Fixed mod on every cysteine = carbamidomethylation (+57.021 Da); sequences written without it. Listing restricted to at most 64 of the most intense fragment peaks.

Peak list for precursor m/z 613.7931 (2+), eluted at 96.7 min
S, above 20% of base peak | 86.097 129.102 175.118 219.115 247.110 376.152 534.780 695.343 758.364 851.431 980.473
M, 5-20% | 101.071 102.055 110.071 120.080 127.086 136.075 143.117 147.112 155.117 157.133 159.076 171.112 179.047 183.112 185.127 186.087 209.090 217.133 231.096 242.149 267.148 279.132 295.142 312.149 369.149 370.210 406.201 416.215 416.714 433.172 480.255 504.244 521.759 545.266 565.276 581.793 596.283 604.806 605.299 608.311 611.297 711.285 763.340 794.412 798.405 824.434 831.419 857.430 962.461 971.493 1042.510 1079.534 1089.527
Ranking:
1. M(+15.99)VEGVSQGFTR (confidence 0.99)
Mods: oxidation on M1
Calculated mass: 1225.5761 Da
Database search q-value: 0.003
Peptide ends: one end was not made by the enzyme
Order not shown by the fragments: G8-T10
Peak assignments:
| m/z | ion |
|---|---|
| 101.071 | Imm-Q |
| 102.055 | Imm-E |
| 120.080 | Imm-F |
| 175.118 | y(1) |
| 183.112 | b(2)-CH4SO |
| 186.087 | int(QG) |
| 219.115 | a(2) |
| 247.110 | b(2) |
| 376.152 | b(3) |
| 433.172 | b(4) |
| 480.255 | y(4) |
| 581.793 | parent-CH4SO^2+ |
| 608.311 | y(5) |
| 695.343 | y(6) |
| 794.412 | y(7) |
| 851.431 | y(8) |
| 962.461 | y(9)-H2O |
| 980.473 | y(9) |
| 1079.534 | y(10) |

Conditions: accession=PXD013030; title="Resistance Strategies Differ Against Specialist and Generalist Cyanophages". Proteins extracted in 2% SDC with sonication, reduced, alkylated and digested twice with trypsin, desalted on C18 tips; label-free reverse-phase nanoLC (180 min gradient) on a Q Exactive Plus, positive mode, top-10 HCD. Recorded for this sample: organism: Synechococcus; treatment: cyanophage infection. For digestion, trypsin was used. Spectra were acquired by HCD fragmentation.